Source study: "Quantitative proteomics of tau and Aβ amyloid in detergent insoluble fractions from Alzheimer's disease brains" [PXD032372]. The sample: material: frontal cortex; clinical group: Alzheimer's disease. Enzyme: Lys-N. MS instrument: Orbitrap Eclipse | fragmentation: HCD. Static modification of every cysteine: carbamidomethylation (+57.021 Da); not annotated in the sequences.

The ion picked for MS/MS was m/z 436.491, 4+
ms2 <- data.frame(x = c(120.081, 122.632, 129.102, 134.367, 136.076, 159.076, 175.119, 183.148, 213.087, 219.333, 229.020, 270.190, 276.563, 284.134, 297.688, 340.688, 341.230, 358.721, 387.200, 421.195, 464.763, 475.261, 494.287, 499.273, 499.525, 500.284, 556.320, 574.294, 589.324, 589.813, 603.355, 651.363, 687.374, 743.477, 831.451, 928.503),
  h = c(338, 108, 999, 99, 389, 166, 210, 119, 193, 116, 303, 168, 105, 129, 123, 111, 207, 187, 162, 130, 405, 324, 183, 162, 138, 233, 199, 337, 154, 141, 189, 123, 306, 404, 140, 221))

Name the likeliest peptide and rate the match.
RLATNTSAPDLKNVRS
Match probability: 99%
Other possibilities: n/a

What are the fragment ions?
* 475.26 = y(4)
* 603.36 = y(5)
* 358.72 = y(6)²⁺
* 928.50 = y(8)
* 464.76 = y(8)²⁺
* 500.28 = y(9)²⁺
* 270.19 = b(2)
* 341.23 = b(3)
* 556.32 = b(5)

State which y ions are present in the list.
y4, y5, y6, y8 and y9.